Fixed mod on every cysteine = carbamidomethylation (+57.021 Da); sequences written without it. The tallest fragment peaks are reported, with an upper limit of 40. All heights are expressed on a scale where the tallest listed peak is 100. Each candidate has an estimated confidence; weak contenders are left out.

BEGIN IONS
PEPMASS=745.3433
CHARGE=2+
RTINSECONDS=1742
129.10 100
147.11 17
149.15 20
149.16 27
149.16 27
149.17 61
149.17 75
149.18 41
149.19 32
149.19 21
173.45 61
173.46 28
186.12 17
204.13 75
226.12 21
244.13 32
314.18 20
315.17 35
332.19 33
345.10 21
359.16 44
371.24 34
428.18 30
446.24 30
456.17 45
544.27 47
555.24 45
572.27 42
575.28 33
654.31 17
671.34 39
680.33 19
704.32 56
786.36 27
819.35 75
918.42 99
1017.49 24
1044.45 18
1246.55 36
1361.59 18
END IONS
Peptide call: KDDNVVDEENQGK
Estimated probability: 0.99
Could also be: none in contention
Modifications: none
Calculated mass: 1488.6692 Da
Precursor error: +1.9 ppm
Bond coverage: 12 of 12
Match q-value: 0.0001
Organism: Fusobacterium nucleatum
Neutral mass: 1488.672 Da
Stretches of unproven order: none
Assignments: {"129.10": "y1-H2O", "147.11": "y1", "186.12": "y2-H2O", "204.13": "y2", "226.12": "b2-H2O", "244.13": "b2", "314.18": "y3-H2O", "315.17": "y3-NH3", "332.19": "y3", "345.10": "internal DDN", "359.16": "b3", "446.24": "y4", "456.17": "b4-NH3", "544.27": "a5", "555.24": "b5-NH3", "572.27": "b5", "575.28": "y5", "654.31": "b6-NH3", "671.34": "b6", "704.32": "y6", "786.36": "b7", "819.35": "y7", "918.42": "y8", "1017.49": "y9", "1044.45": "b9", "1246.55": "y11", "1361.59": "y12"}

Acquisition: Sample source (organism): Fusobacterium nucleatum subsp. nucleatum ATCC 23726. Sample conditions: strain: ATCC 23726; material: cells; genome: NZ_CP028109.1. Enzymatic digestion was performed using trypsin. Spectra from Orbitrap Fusion, fragmentation method HCD.